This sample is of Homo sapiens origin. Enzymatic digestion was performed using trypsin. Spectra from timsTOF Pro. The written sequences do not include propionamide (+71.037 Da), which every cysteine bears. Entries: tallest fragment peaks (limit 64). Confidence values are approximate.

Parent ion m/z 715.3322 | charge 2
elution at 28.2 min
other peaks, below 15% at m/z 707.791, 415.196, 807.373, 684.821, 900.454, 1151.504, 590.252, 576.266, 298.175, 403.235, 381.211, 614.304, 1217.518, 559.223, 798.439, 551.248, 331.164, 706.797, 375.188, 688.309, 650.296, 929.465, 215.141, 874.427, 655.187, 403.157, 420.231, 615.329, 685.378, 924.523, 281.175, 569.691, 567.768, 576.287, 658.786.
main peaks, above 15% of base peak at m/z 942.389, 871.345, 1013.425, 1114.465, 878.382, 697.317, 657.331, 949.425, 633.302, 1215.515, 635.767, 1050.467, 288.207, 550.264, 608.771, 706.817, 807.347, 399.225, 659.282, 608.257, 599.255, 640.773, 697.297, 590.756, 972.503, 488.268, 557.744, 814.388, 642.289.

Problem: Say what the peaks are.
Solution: 288.207 is y2; 403.235 is y3; 550.264 is y4; 697.297 is y5; 871.345 is y6; 942.389 is y7; 1013.425 is y8; 1114.465 is y9; 557.744 is y9^2+; 1215.515 is y10; 608.257 is y10^2+; 658.786 is y11^2+; 215.141 is b2; 488.268 is b5; 633.302 is y5-CH4SO; 807.347 is y6-CH4SO; 878.382 is y7-CH4SO; 949.425 is y8-CH4SO; 1050.467 is y9-CH4SO; 576.266 is y10-CH4SO^2+; 599.255 is y10-H2O^2+; 298.175 is b3-H2O; 399.225 is b4-H2O; 706.817 is p-NH3^2+; 375.188 is int TTTA

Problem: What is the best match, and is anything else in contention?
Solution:
1. ITTTAACM[Oxidation]M[Oxidation]DLR	very high

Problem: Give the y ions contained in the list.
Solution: y2, y3, y4, y5, y6, y7, y8, y9, y10 and y11.

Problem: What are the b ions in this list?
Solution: b2 and b5.